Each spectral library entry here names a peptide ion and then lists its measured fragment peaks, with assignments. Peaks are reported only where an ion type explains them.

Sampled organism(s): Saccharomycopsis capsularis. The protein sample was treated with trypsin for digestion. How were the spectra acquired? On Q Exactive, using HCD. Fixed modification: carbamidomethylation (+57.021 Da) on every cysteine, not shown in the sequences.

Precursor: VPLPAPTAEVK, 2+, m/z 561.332
129.102;56 [y1-H2O],
130.086;14 [y1-NH3],
147.112;24 [y1],
169.133;47 [a2],
197.128;100 [b2],
229.154;9 [y2-NH3],
246.180;17 [y2],
310.212;8 [b3],
322.683;7 [y6(2+)],
399.187;19 [int(PTAE)],
406.726;27 [y8(2+)],
498.256;7 [int(PTAEV)],
567.276;12 [int(PAPTAE)],
644.357;47 [y6],
715.394;15 [y7],
812.447;97 [y8],
925.520;14 [y9]
How sure: 99%

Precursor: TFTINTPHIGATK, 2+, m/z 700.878
110.071;46 [imm H],
120.080;22 [imm F],
129.102;20 [y1-H2O],
130.086;6 [y1-NH3],
147.112;14 [y1],
187.143;28 [int(TI-CO)],
197.127;7 [int(TI-H2O)],
199.107;10 [int(TP)],
215.138;14 [int(TI)],
216.097;9 [int(NT)],
221.127;100 [a2],
231.114;4 [b2-H2O],
235.117;23 [int(PH)],
248.159;8 [y2],
249.122;44 [b2],
251.148;4 [int(HI)],
332.159;29 [b3-H2O],
350.170;23 [b3],
376.216;15 [y4],
445.243;4 [b4-H2O],
489.300;10 [y5],
577.308;6 [int(PHIGAT)],
626.354;9 [y6],
723.410;37 [y7],
824.450;9 [y8],
920.482;8 [y9-H2O],
938.499;25 [y9],
1152.628;12 [y11]
How sure: 99%

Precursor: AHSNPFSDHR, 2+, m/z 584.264
110.071;72 [imm H],
112.087;7 [imm R-NH3],
120.081;6 [imm F],
175.119;35 [y1],
181.108;16 [a2],
209.103;100 [b2],
225.098;10 [int(HS)],
278.122;6 [b3-H2O],
294.167;9 [y2-H2O],
296.134;21 [b3],
312.176;83 [y2],
392.166;7 [b4-H2O],
410.173;6 [b4],
758.352;19 [y6],
872.391;14 [y7],
959.440;24 [y8]
How sure: 90%

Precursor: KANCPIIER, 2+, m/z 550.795
101.107;17 [a1],
112.087;10 [imm R-NH3],
133.043;11 [imm C(cam)],
158.092;11 [y1-NH3],
175.118;94 [y1],
182.128;17 [b2-H2O],
183.113;10 [b2-NH3],
200.138;16 [b2],
287.135;8 [y2-NH3],
297.156;12 [b3-NH3],
304.161;7 [y2],
346.118;8 [int(ANC)],
371.174;5 [int(CPI)],
417.245;8 [y3],
457.184;5 [b4-NH3],
474.207;6 [b4],
530.327;9 [y4],
542.283;18 [precursor-NH3(2+)],
610.356;6 [y5-NH3],
627.379;100 [y5],
787.412;31 [y6],
884.421;8 [y7-NH3],
901.451;64 [y7],
972.489;74 [y8]
How sure: 99%